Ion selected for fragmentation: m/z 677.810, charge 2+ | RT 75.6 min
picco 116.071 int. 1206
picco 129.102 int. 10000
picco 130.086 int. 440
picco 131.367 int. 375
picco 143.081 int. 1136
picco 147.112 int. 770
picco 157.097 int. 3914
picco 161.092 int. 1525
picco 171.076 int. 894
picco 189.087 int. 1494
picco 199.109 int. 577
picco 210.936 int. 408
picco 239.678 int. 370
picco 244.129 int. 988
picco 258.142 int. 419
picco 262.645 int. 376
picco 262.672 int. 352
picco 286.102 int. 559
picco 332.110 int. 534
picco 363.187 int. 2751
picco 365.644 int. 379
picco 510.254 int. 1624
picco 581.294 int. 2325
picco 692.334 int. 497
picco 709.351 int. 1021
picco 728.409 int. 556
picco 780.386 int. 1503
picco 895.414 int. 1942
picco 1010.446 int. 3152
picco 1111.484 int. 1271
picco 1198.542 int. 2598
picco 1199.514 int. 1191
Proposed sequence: GVSTDDAQAFSEK, probability 99%
Formula: C56H87N15O24
Calculated monoisotopic mass: 1353.6048 Da
Intensity explained: 78%
Cleavages seen: 10 of 12
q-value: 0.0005
Neutral mass: 1353.605 Da
Order taken from the database: G1-V2, S11-E12
Annotation: 129.102 a(2); 130.086 y(1)-NH3; 147.112 y(1); 157.097 b(2); 161.092 internal ST-CO; 171.076 internal ST-H2O; 189.087 internal ST; 244.129 b(3); 258.142 y(2)-H2O; 332.110 internal TDD; 363.187 y(3); 510.254 y(4); 581.294 y(5); 709.351 y(6); 780.386 y(7); 895.414 y(8); 1010.446 y(9); 1111.484 y(10)

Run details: The material is from Physcomitrium patens. Sample details: material: protonema; treatment: high light; time: 1 h; mixed genotypes: wild type background (plastid roGFP2 sensor line) and gr1 knockout. Proteolysis: trypsin. Note that the data were acquired on Q Exactive with HCD fragmentation.